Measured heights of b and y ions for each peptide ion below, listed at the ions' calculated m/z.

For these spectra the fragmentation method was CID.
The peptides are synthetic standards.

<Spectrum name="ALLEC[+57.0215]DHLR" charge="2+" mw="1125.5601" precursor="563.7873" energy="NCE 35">
<mass_to_charge>175.119 185.128 288.203 298.213 350.663 415.185 425.262 427.255 471.727 476.731 528.269 540.289 587.286 700.320 702.313 829.362 839.372 942.446 952.456</mass_to_charge>
<ab>4 8 9 7 5 4 21 8 100 2 27 22 2 61 6 44 10 38 12</ab>
<ion>"y1" "b2" "y2" "b3" "y5^2" "y6^2" "y3" "b4" "y7^2" "b8^2" "y8^2" "y4" "b5" "y5" "b6" "y6" "b7" "y7" "b8"</ion>
</Spectrum>

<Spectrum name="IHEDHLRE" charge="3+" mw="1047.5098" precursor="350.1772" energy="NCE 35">
<mass_to_charge>251.150 277.656 304.162 316.643 335.169 380.193 399.691 417.246 451.236 468.220 495.220 554.305 669.331</mass_to_charge>
<ab>11 9 9 7 8 3 19 8 2 100 3 2 1</ab>
<ion>"b2" "y4^2" "y2" "b5^2" "y5^2" "b3" "y6^2" "y3" "b7^2" "y7^2" "b4" "y4" "y5"</ion>
</Spectrum>

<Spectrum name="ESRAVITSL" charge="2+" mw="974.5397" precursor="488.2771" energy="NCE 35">
<mass_to_charge>219.134 320.182 373.183 379.214 422.730 433.266 444.220 532.334 543.289 603.371 656.373 757.420 759.472 844.452</mass_to_charge>
<ab>67 68 4 6 67 29 4 3 40 1 100 79 3 26</ab>
<ion>"y2" "y3" "b3" "b7^2" "b8^2" "y4" "b4" "y5" "b5" "y6" "b6" "b7" "y7" "b8"</ion>
</Spectrum>

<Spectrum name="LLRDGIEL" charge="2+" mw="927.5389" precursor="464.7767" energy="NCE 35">
<mass_to_charge>132.102 227.175 261.145 334.708 351.693 374.229 383.277 399.229 408.235 431.250 498.303 546.277 555.325 668.409 702.378 797.452 815.462</mass_to_charge>
<ab>3 9 17 6 3 2 15 100 5 3 5 5 5 80 29 80 5</ab>
<ion>"y1" "b2" "y2" "b6^2" "y6^2" "y3" "b3" "b7^2" "y7^2" "y4" "b4" "y5" "b5" "b6" "y6" "b7" "y7"</ion>
</Spectrum>

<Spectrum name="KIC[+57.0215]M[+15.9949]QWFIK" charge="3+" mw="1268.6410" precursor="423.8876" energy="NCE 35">
<mass_to_charge>147.113 201.612 242.186 260.197 275.130 297.176 339.159 361.205 402.217 407.265 432.199 434.723 505.733 514.738 549.252 562.275 571.280 593.345 677.311 721.403 863.390 1010.459</mass_to_charge>
<ab>28 3 15 15 8 10 33 10 100 95 15 18 69 51 23 49 15 51 26 8 5 8</ab>
<ion>"y1" "b3^2" "b2" "y2" "b4^2" "y4^2" "b5^2" "y5^2" "b3" "y3" "b6^2" "y6^2" "b7^2" "y7^2" "b4" "b8^2" "y8^2" "y4" "b5" "y5" "b6" "b7"</ion>
</Spectrum>